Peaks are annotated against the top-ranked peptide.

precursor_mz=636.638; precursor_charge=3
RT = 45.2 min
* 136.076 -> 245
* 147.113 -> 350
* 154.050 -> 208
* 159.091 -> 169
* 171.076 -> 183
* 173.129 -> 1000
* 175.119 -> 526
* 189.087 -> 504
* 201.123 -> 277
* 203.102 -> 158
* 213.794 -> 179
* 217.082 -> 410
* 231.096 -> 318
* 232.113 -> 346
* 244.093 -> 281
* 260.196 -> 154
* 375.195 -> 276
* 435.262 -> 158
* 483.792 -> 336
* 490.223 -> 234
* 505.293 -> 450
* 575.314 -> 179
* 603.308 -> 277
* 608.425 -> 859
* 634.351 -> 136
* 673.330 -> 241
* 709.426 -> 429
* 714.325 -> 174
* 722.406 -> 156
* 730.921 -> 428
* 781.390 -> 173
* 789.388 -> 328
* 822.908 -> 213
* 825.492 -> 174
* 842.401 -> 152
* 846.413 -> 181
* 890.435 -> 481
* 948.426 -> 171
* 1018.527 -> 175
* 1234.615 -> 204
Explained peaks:
159.091: imm(W)
175.119: y1
189.087: a2
217.082: b2
375.195: y3
490.223: y4
603.308: y5
673.330: y11-17^2
789.388: y6
846.413: y14^2
890.435: y7
1018.527: y8
1234.615: y10
Match: SETEVQSEKTWLDAER
Confidence: 0.99
Close rivals: none close
Elemental formula: C80H126N22O32
Calculated mass: 1906.8908 Da
From protein: Myosin motor domain-containing protein (DPMN_000729, A0A9D4MHX9)
Neutral mass: 1906.892 Da
Residues the ladder does not order: S1-E2, T3-Q6, S7-E8, A14-E15

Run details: Origin (species): Dreissena polymorpha. Protein cleavage by trypsin. Note that the instrument was Q Exactive.